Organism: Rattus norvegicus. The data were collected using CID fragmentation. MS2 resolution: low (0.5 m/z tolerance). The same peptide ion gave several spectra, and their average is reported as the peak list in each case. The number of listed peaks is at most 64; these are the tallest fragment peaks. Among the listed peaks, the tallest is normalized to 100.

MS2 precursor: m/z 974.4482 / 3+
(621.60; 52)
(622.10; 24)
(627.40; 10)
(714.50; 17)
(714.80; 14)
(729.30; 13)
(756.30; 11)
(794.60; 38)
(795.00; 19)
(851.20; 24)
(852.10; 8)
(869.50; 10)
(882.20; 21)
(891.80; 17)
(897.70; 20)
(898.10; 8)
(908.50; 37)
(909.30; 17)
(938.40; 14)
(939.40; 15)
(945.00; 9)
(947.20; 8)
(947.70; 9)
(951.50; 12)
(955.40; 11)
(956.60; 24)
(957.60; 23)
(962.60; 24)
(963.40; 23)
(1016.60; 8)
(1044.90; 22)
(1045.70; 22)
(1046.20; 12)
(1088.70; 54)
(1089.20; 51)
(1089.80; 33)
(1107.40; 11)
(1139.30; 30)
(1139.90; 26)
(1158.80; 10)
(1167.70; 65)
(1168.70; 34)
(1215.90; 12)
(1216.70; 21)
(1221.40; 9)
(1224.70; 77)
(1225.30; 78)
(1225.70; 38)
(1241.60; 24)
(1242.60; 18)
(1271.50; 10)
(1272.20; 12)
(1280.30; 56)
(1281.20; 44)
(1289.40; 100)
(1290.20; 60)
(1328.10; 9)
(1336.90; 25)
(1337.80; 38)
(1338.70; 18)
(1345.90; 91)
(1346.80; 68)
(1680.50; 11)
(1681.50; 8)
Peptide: AC(+57.02)IENGTSC(+57.02)IDIC(+57.02)GEPQFLELMHVK
Certainty: 0.99
Competing matches: nothing close
Modified residues: carbamidomethylation on C2, carbamidomethylation on C9 and carbamidomethylation on C13; Explained intensity: 43%; Bonds covered: 15 of 24; Protein match: Saccharopine dehydrogenase-like oxidoreductase (Sccpdh, Q6AY30); Protein's organism: Rattus norvegicus
Ion assignments: 621.60 [y(10)^2+], 627.40 [y(5)], 714.50 [y(12)^2+], 729.30 [b(7)-17], 756.30 [y(6)], 794.60 [y(13)^2+], 851.20 [y(14)^2+], 869.50 [y(7)], 897.70 [y(23)^3+], 908.50 [y(15)^2+], 1016.60 [y(8)], 1044.90 [y(17)^2+], 1088.70 [y(18)^2+], 1139.30 [y(19)^2+ or b(20)-18^2+], 1167.70 [y(20)^2+], 1221.40 [b(11)], 1224.70 [y(21)^2+], 1241.60 [y(10)], 1242.60 [y(10) isotope], 1289.40 [y(22)^2+], 1345.90 [y(23)^2+], 1680.50 [b(15)], 1681.50 [b(15) isotope]